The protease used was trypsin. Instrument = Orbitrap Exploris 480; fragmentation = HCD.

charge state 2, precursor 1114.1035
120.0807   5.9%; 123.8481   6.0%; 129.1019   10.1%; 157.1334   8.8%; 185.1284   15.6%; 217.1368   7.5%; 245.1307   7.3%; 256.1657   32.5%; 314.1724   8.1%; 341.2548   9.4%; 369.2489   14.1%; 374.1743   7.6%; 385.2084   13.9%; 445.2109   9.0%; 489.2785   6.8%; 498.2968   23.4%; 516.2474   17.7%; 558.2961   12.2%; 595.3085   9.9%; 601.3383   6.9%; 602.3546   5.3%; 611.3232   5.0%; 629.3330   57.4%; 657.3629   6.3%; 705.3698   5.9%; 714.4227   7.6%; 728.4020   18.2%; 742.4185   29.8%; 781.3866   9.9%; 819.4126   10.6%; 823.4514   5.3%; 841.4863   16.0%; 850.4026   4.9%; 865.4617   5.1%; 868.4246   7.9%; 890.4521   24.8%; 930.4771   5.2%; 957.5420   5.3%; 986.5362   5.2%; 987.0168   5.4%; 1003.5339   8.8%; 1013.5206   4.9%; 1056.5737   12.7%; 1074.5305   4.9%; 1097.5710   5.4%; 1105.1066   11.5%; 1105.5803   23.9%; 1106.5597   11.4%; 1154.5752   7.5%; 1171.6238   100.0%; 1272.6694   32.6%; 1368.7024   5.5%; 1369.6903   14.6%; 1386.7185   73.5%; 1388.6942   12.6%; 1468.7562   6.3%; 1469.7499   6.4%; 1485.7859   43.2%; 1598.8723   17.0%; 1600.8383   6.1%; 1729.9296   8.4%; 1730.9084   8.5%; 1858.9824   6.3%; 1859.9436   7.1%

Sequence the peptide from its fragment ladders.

Precursor m/z = 1114.1035, charge = 2+, neutral mass = 2226.192 Da.

Start at 19.018 (water plus a proton) and follow the y series from the C-terminus:
y? 489.2785: +470.2607 = a gap that this step does not resolve
y? 602.3546: +113.0761 = L/I
y? 705.3698: +103.0152 = C
y? 819.4126: +114.0428 = N
y? 890.4521: +71.0395 = A
y? 1003.5339: +113.0818 = L/I
y? 1171.6238: +168.0899 = a gap that fits A + P (order open)
y? 1272.6694: +101.0456 = T
y? 1386.7185: +114.0491 = N
y? 1485.7859: +99.0674 = V
y? 1598.8723: +113.0864 = L/I
y? 1729.9296: +131.0573 = M
From the last y ion to the whole peptide (MH+): 497.27 = a gap that this step does not resolve

We read the b series from the N-terminus, starting from a proton (1.007):
b2 185.1284: +184.1211 = a gap that fits A + L/I (order open)
b3 256.1657: +71.0373 = A
b4 369.2489: +113.0832 = L/I
b5 498.2968: +129.0479 = E
b6 629.3330: +131.0362 = M
b7 742.4185: +113.0855 = L/I
b8 841.4863: +99.0678 = V
b10 1056.5737: +215.0874 = a gap that fits N + T, or Q + S (order open)

Partial sequence: {184.1211}ALEMLVNT{168.0899}LANCL{470.2607}. Each L may be isoleucine.

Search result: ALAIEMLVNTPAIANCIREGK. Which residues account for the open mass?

- AL: calculated 184.121, observed 184.1211
- PA: calculated 168.090, observed 168.0899
- REGK: calculated 470.260, observed 470.2607
Calculated mass 2226.186 Da; observed 2226.192 Da.

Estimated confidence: high
Ion assignments:
- y4, 489.2785
- y5, 602.3546
- y6, 705.3698
- y7, 819.4126
- y8, 890.4521
- y9, 1003.5339
- y11, 1171.6238
- y12, 1272.6694
- y13, 1386.7185
- y14, 1485.7859
- y15, 1598.8723
- y16, 1729.9296
- y16++, 865.4617
- y18++, 986.5362
- b2, 185.1284
- b3, 256.1657
- b4, 369.2489
- b5, 498.2968
- b6, 629.3330
- b7, 742.4185
- b8, 841.4863
- b10, 1056.5737
- y1-H2O, 129.1019
- y13-H2O, 1368.7024
- y13-NH3, 1369.6903
- y14-NH3, 1468.7562
- y19-NH3++, 1013.5206
- b6-H2O, 611.3232
- a2, 157.1334
- a4, 341.2548
- a6, 601.3383
- a7, 714.4227
- precursor-H2O++, 1105.1066
- precursor-NH3++, 1105.5803
- int ML-CO, 217.1368
- int ML, 245.1307
- int AIE, 314.1724
- int IEM, 374.1743
- int AIEM, 445.2109
- y14-NH3 13C, 1469.7499